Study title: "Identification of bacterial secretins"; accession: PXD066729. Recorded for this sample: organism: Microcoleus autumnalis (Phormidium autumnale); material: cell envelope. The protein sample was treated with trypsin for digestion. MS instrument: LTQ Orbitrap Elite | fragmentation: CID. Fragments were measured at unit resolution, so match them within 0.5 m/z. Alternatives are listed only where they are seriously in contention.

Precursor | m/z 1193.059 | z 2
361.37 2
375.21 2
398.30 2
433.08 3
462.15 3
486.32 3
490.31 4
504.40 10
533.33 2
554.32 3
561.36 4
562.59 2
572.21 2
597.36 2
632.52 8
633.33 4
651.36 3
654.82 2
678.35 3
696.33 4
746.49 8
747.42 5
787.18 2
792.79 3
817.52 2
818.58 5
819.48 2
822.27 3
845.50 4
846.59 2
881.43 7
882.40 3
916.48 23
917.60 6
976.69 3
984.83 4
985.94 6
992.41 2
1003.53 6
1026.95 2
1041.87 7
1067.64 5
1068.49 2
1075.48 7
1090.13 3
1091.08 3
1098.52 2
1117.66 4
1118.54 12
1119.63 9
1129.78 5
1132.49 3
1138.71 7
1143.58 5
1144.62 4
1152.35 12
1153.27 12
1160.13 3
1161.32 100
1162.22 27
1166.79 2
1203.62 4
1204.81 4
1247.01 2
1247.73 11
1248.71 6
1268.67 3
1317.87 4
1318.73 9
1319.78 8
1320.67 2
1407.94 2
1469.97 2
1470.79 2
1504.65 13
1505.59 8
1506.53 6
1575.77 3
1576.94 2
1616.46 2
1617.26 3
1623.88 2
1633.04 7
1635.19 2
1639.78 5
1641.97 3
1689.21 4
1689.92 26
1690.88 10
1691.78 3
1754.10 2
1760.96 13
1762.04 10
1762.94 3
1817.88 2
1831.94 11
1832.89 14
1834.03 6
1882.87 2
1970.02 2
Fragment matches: y(3) (375.21), y(4) (504.40), y(6) (746.49), y(10) (1118.54), y(11) (1247.73), y(12) (1318.73), y(13) (1504.65), y(15) (1689.92), y(16) (1760.96), y(17) (1831.94), b(5) (554.32), b(7) (696.33), b(10) (1067.64), b(11) (1138.71), b(16) (1639.78), y(4)-H2O (486.32), a(6) (597.36), y(8) or y(17)++ (916.48), b(10) iso1 (1068.49), y(10) iso1 (1119.63), y(11) iso1 (1248.71), y(12) iso1 (1319.78), y(13) iso1 (1505.59), y(15) iso1 (1690.88), y(16) iso1 (1762.04), y(17) iso1 (1832.89)
Rank 1: GM[Oxidation]VLHAAGQWAESN[Deamidated]AVLEEAER
ID confidence: 0.98
Modifications: oxidation on M2 and deamidation on N14
Formula: C101H157N29O36S
Calculated mass: 2384.1067 Da
Cleavages seen: 10 of 21
Source protein: Lipoprotein (MXAN_5683, Q1D0K2)
Neutral mass: 2384.103 Da